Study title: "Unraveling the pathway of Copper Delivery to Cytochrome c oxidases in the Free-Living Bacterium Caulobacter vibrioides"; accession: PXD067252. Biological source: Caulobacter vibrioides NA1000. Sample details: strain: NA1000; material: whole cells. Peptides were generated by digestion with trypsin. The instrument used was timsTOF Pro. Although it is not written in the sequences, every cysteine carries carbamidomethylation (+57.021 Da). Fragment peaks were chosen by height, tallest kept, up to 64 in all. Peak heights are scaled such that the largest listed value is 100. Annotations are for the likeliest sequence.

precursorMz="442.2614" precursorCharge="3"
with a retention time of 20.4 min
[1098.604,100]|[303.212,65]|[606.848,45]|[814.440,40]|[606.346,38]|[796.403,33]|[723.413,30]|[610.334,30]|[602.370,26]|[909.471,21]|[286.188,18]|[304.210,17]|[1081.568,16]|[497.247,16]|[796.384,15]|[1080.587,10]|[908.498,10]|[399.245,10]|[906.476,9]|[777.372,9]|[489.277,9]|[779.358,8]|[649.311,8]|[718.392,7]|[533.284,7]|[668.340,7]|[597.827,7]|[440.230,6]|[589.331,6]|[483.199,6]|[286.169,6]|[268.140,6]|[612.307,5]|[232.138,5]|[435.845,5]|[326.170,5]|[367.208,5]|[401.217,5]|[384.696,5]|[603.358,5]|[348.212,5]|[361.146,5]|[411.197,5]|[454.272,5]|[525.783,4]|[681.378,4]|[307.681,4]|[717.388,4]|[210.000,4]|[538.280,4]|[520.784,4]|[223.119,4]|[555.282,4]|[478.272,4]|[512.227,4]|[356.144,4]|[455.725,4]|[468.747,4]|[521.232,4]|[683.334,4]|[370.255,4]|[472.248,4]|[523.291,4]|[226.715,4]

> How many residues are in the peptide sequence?
It contains 11 residues.

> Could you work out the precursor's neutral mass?
Subtract 1.00728 from the m/z and multiply the result by 3: 1323.762 Da.

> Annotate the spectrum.
y_2 303.21
y_4 489.28
y_5 602.37
y_6 717.39
y_7 814.44
y_9 1098.60
y_10^2+ 606.35
b_6 723.41
b_8^2+ 454.27
y_2-17 286.19
y_3-17 401.22
y_4-17 472.25
y_9-18 1080.59
y_9-17 1081.57
y_10-17^2+ 597.83
int. PDL 326.17
int. QRPD 497.25
y_10^2+ M+1 606.85

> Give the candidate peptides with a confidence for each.
LIQRPDLADKR
ID confidence: high, 99%

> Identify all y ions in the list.
y2, y4, y5, y6, y7, y9 and y10.

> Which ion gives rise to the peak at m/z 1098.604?
The ion y_9 accounts for m/z 1098.604: the last 9 residues (QRPDLADKR), charge 1+.

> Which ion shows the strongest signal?
m/z 1098.604 is identified as y_9, representing the last 9 residues (QRPDLADKR), charge 1+.

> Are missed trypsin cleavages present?
The count is 1, after K10.